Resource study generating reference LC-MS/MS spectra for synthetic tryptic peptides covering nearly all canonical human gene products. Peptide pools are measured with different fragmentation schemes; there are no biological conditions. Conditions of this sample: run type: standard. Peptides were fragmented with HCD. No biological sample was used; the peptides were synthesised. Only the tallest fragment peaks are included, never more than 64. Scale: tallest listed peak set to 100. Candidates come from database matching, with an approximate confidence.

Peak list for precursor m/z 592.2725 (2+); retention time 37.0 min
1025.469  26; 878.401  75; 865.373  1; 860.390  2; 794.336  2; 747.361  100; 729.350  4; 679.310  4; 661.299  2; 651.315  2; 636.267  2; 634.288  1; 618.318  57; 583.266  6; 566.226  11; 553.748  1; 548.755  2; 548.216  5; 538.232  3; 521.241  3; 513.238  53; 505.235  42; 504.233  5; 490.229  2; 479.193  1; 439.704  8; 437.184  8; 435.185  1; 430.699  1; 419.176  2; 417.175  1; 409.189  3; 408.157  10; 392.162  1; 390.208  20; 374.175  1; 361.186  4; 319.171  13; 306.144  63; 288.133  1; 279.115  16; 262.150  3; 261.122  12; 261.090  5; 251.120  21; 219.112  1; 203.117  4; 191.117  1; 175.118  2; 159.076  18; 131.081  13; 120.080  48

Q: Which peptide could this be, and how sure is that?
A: SAFMELDAGSR [0.99]

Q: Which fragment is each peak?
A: 747.361 y7, 878.401 y8, 306.144 b3, 618.318 y6, 513.238 y9++, 120.080 immonium F, 505.235 y5, 1025.469 y9, 251.120 int. FM-CO, 390.208 y4, 159.076 b2, 279.115 int. FM, 131.081 a2, 319.171 y3, 566.226 b5, 408.157 int. FME, 439.704 y8++, 437.184 b4, 583.266 precursor-H2O++, 548.216 b5-H2O, 261.090 int. ME, 504.233 y9-H2O++, 679.310 b6, 729.350 y7-H2O, 409.189 a4, 262.150 y2, 538.232 a5, 521.241 int. FMEL, 794.336 b7, 661.299 b6-H2O, 175.118 y1, 860.390 y8-H2O, 651.315 a6, 419.176 b4-H2O, 548.755 y10++, 219.112 int. AF, 374.175 int. MEL, 288.133 b3-H2O, 430.699 y8-H2O++, 191.117 int. AF-CO, 865.373 b8, 479.193 int. AFME

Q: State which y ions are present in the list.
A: y1, y2, y3, y4, y5, y6, y7, y8, y9 and y10.

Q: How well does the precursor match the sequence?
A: We calculate m/z 592.2742, so the error is -2.9 ppm.

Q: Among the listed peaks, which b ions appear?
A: b2, b3, b4, b5, b6, b7 and b8.

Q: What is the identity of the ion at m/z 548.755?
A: Assignment for m/z 548.755: y10++, i.e. the last 10 residues (AFMELDAGSR), charge 2+.